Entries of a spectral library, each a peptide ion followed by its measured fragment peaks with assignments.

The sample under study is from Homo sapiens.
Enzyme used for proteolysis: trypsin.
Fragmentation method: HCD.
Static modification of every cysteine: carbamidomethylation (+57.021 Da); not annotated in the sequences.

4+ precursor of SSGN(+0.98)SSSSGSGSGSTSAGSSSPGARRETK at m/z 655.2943
	peak 129.07 6 int(AG)
	peak 145.06 6 int(SG)
	peak 147.08 20 a2+
	peak 171.08 5
	peak 175.07 22 b2+
	peak 214.08 7 b3-H2O+
	peak 232.09 4 b3+
	peak 244.09 4
	peak 260.09 4 int(SGN(+0.98))
	peak 282.24 4
	peak 347.12 11 b4+
	peak 434.15 7 b5+
	peak 491.92 12
	peak 501.28 4 y9++
	peak 544.80 5 y10++
	peak 552.78 11
	peak 571.91 4
	peak 572.19 5
	peak 582.29 5
	peak 588.30 20 y11++
	peak 607.81 4 y12-H2O++
	peak 616.82 100 y12++
	peak 631.81 12
	peak 652.34 81 y13++
	peak 695.86 70 y14++
	peak 746.38 30 y15++
	peak 789.89 16 y16++
	peak 800.88 5
	peak 803.17 4
	peak 809.40 5 y17-H2O++
	peak 818.41 38 y17++
	peak 860.30 5
	peak 861.92 6 y18++
	peak 872.93 5
	peak 890.42 13 y19++
	peak 890.93 17 y19++ M+1
	peak 934.45 6
	peak 1109.40 4 b14-H2O+
	peak 1548.51 4
	peak 1560.42 4
Assignment confidence: confident, 99%